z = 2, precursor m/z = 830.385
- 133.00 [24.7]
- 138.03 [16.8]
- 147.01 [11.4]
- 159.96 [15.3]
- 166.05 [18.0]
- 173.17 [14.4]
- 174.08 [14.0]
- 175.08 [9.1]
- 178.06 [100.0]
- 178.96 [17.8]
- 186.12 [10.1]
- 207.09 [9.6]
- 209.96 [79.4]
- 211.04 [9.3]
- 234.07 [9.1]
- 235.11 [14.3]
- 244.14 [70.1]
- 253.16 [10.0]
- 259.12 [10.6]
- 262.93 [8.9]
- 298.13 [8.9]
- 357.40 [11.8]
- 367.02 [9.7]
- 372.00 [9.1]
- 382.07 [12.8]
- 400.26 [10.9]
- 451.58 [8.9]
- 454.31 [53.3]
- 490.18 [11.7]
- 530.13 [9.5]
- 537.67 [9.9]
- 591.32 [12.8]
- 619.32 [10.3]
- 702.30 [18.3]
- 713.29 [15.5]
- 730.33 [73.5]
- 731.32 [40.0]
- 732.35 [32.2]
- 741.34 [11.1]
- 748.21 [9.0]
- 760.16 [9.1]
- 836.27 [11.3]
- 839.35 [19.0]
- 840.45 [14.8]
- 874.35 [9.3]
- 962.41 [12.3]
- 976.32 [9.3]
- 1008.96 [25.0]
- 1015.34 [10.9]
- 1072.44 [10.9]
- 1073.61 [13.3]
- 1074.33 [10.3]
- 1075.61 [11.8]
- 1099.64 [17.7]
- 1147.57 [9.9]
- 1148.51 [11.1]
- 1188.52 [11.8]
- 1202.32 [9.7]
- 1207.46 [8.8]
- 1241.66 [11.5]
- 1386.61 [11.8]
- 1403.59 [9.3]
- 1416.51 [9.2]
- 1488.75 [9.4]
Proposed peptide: (+57.02)-NSC(+57.02)AADDKATDPLPK (moderate)
Peak assignments:
147.01,y1
244.14,y2
259.12,b2
357.40,y3
454.31,y4
490.18,b4
741.34,y7
1074.33,b10-17
1099.64,y10
1188.52,b11-18
1241.66,y12
1416.51,b13
1488.75,y14

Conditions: Digest: trypsin. Fragmentation type: HCD. Fragment m/z values are accurate only to about 0.5.